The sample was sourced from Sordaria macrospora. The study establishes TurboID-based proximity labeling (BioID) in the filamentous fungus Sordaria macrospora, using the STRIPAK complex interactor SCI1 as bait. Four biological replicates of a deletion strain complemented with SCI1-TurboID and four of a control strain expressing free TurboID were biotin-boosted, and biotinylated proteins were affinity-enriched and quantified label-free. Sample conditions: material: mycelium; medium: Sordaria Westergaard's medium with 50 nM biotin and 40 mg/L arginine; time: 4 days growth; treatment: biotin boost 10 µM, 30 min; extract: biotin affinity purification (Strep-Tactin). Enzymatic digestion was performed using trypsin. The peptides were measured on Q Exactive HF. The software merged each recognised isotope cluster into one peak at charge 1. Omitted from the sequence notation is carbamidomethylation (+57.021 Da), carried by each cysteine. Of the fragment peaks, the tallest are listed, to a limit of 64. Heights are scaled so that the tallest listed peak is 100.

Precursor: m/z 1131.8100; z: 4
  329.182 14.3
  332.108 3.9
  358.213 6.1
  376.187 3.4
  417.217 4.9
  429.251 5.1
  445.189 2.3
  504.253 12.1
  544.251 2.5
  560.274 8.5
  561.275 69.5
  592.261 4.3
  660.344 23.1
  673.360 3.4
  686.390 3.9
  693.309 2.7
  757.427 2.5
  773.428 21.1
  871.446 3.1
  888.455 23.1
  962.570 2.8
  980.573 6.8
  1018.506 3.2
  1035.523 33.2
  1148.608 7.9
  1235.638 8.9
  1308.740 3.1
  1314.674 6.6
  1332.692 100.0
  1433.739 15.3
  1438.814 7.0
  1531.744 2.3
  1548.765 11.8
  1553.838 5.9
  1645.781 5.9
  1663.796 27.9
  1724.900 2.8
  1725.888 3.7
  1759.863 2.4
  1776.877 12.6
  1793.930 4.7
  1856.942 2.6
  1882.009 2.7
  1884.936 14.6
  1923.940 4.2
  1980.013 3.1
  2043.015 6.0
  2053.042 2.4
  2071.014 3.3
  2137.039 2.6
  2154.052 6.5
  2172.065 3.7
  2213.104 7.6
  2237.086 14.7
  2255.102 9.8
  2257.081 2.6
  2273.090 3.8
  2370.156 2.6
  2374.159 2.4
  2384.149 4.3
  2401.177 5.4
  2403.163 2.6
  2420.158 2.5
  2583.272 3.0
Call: TNIPFLASLLTHPTFIDGNCWTTFIDDTPSLFDLVGSQNR
Est. probability: 99%
Modified residues: only the fixed ones
Formula: C205H307N51O63S
Calculated mass: 4523.2108 Da
Precursor mass error: +0.0 ppm
Intensity explained: 77%
Cleavages seen: 21 of 39
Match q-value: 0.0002
Organism: Sordaria macrospora
Order not shown by the fragments: T1-I3, P4-L6, S8-H12, P13-D17, G18-C20, W21-T23, Q38-R40
Ions assigned:
  329.182 14.3 "b3"
  332.108 3.9 "DDT internal"
  358.213 6.1 "IPF internal"
  376.187 3.4 "FID internal"
  417.217 4.9 "y3"
  429.251 5.1 "PFLA internal"
  445.189 2.3 "none"
  504.253 12.1 "y4"
  544.251 2.5 "y5-17"
  560.274 8.5 "PSLFD internal"
  561.275 69.5 "y5"
  592.261 4.3 "none"
  660.344 23.1 "y6"
  673.360 3.4 "PSLFDL internal"
  686.390 3.9 "b6"
  693.309 2.7 "none"
  757.427 2.5 "b7"
  773.428 21.1 "y7"
  871.446 3.1 "none"
  888.455 23.1 "y8"
  962.570 2.8 "none"
  980.573 6.8 "none"
  1018.506 3.2 "y9-17"
  1035.523 33.2 "y9"
  1148.608 7.9 "y10"
  1235.638 8.9 "y11"
  1308.740 3.1 "b12"
  1314.674 6.6 "y12-18"
  1332.692 100.0 "y12"
  1433.739 15.3 "y13"
  1438.814 7.0 "none"
  1531.744 2.3 "y14-17"
  1548.765 11.8 "y14"
  1553.838 5.9 "none"
  1645.781 5.9 "y15-18"
  1663.796 27.9 "y15"
  1724.900 2.8 "none"
  1725.888 3.7 "none"
  1759.863 2.4 "y16-17"
  1776.877 12.6 "y16"
  1793.930 4.7 "none"
  1856.942 2.6 "none"
  1882.009 2.7 "b17"
  1884.936 14.6 "none"
  1923.940 4.2 "y17"
  1980.013 3.1 "none"
  2043.015 6.0 "none"
  2053.042 2.4 "none"
  2071.014 3.3 "none"
  2137.039 2.6 "none"
  2154.052 6.5 "none"
  2172.065 3.7 "none"
  2213.104 7.6 "b20"
  2237.086 14.7 "none"
  2255.102 9.8 "none"
  2257.081 2.6 "none"
  2273.090 3.8 "none"
  2370.156 2.6 "none"
  2374.159 2.4 "none"
  2384.149 4.3 "none"
  2401.177 5.4 "none"
  2403.163 2.6 "none"
  2420.158 2.5 "none"
  2583.272 3.0 "b23-18"